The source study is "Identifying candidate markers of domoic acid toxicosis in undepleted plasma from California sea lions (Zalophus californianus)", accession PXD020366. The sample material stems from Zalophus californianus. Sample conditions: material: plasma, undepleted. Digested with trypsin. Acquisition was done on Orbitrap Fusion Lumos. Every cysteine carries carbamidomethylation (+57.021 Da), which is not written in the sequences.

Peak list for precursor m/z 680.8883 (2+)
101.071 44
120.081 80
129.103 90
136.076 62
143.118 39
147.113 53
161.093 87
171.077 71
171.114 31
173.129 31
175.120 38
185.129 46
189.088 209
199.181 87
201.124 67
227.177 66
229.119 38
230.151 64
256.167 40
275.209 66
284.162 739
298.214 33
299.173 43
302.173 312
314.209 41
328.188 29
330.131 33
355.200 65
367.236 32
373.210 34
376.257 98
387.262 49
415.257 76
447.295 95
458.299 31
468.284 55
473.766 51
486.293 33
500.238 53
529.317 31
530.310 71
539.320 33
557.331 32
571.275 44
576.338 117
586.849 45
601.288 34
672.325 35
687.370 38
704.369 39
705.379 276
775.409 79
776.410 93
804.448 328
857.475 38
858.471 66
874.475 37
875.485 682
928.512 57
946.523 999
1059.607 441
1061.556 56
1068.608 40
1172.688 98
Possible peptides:
1) TSLLAAVEEATKK	99%
Modified residues: none
Elemental formula: C59H105N15O21
Calculated mass: 1359.7609 Da
Precursor error: +0.8 ppm
Protein: Apolipoprotein A-I (APOA1, A0A6J2BWZ3)
Residues: 250-262
Protein's organism: Zalophus californianus
Precursor neutral mass: 1359.762 Da
Order not shown by the fragments: T1-S2
Identified fragments:
mz,ion
129.103,y1-18
143.118,int AV-28
147.113,y1
161.093,a2
171.077,b2-18
171.114,int AV
173.129,int SL-28
185.129,int LA
189.088,b2
199.181,int LL-28
201.124,int SL
227.177,int LL
229.119,int VE
230.151,int TK
256.167,int LAA
275.209,y2
284.162,b3-18
298.214,int LLA
302.173,b3
314.209,int SLL
330.131,int EEA
376.257,y3
387.262,a4
415.257,b4
447.295,y4
458.299,a5
468.284,b5-18
473.766,y9(2+)
486.293,b5
530.310,y10(2+)
539.320,b6-18
557.331,b6
576.338,y5
586.849,y11(2+)
687.370,y6-18
705.379,y6
804.448,y7
857.475,y8-18
875.485,y8
928.512,y9-18
946.523,y9
1059.607,y10
1172.688,y11